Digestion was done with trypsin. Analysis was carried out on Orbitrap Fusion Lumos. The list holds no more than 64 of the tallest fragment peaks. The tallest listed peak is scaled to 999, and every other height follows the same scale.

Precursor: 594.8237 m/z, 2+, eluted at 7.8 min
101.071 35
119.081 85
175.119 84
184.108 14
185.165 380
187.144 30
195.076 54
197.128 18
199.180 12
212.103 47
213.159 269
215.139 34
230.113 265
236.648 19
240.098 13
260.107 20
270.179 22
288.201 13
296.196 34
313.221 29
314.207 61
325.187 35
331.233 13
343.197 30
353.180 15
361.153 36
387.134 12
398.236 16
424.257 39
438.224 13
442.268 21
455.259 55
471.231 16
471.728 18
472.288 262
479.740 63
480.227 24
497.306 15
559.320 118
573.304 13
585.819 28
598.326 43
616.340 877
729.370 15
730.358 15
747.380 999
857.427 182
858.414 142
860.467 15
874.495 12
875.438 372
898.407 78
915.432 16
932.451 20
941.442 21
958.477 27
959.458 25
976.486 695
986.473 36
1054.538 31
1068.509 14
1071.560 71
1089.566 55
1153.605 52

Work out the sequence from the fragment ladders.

The precursor ion (m/z 594.8237, charge 2+) has a neutral mass of 1187.633 Da.

y ladder as read from the C-terminus, with water plus a proton (19.018) as the base:
y1 175.119: +156.101 = R
y2 288.201: +113.082 = L/I
y4 472.288: +184.087 = a gap, perhaps P + S
y5 559.320: +87.032 = S
y6 616.340: +57.020 = G
y7 747.380: +131.040 = M
y8 875.438: +128.058 = Q
y9 976.486: +101.048 = T
y10 1089.566: +113.080 = L/I
Whole peptide (MH+) minus the last y ion: 99.07 = V

Stepping through the b ions from the N-terminus, beginning from a proton (1.007):
b2 213.159: +212.152 = a gap, perhaps L/I + V
b3 314.207: +101.048 = T
b4 442.268: +128.061 = Q
b5 573.304: +131.036 = M

What the steps support is VLTQMGS<gap 184.087>LR; they leave the rest open. L stands for leucine or isoleucine, which have the same mass.

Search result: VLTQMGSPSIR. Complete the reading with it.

PS weighs 184.085, for the gap of 184.087.
Whole peptide: calculated 1187.633 Da, measured 1187.633.

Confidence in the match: firm
What each peak is: y7 = 747.380, y6 = 616.340, y9 = 976.486, a2 = 185.165, y8 = 875.438, b2 = 213.159, internal-TQ = 230.113, y4 = 472.288, y8-H2O = 857.427, y8-NH3 = 858.414, y5 = 559.320, y1 = 175.119, y10-H2O = 1071.560, y9-H2O²⁺ = 479.740, b3 = 314.207, y4-NH3 = 455.259, y10 = 1089.566, internal-TQ-H2O = 212.103, y6-H2O = 598.326, b4-H2O = 424.257, internal-TQM = 361.153, internal-LTQ-H2O = 325.187, imm(Q) = 101.071, b3-H2O = 296.196, internal-LT = 215.139, internal-LTQ = 343.197, internal-LT-CO = 187.144, prec-H2O²⁺ = 585.819, y9-H2O = 958.477, y9-NH3 = 959.458, b4 = 442.268, internal-QM = 260.107, internal-LT-H2O = 197.128, y7-NH3 = 730.358, y7-H2O = 729.370, b5 = 573.304, y8²⁺ = 438.224, y2 = 288.201